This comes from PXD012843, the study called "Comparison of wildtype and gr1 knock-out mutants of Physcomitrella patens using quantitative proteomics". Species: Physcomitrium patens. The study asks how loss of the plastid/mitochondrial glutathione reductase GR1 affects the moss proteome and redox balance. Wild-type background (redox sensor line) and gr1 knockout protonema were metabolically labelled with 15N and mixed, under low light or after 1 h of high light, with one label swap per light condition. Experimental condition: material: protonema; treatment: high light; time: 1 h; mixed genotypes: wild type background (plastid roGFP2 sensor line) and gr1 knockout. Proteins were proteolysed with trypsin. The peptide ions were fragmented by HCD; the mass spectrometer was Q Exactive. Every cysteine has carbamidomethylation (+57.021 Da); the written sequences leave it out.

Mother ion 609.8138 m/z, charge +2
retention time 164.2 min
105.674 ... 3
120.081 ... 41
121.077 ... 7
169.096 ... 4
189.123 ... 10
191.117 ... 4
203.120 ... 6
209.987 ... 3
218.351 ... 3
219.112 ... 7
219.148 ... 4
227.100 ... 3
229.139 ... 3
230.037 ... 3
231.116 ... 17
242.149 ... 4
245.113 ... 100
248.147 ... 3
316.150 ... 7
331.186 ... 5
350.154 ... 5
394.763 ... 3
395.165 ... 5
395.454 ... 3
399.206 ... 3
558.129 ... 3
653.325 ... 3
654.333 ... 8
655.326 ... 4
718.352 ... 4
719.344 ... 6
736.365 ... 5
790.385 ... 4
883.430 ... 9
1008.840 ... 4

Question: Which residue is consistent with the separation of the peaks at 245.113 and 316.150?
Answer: The interval measures 71.037 and matches alanine (A), residue mass 71.037.

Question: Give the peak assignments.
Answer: 245.113 is y2; 316.150 is y3; 219.112 is b2; 350.154 is b3; 719.344 is b8; 790.385 is b9; 227.100 is y2-H2O; 191.117 is a2; 169.096 is internal-AP; 242.149 is internal-LGA; 120.081 is immonium F

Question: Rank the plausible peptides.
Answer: FAMLGAAGAIAPE
How sure: 99%

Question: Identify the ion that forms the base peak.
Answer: m/z 245.113 is y2: the last 2 residues (PE), charge 1+.

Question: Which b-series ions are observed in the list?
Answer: b2, b3, b8 and b9.

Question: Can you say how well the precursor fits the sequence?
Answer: The calculated m/z is 609.8130, so the error is +1.3 ppm.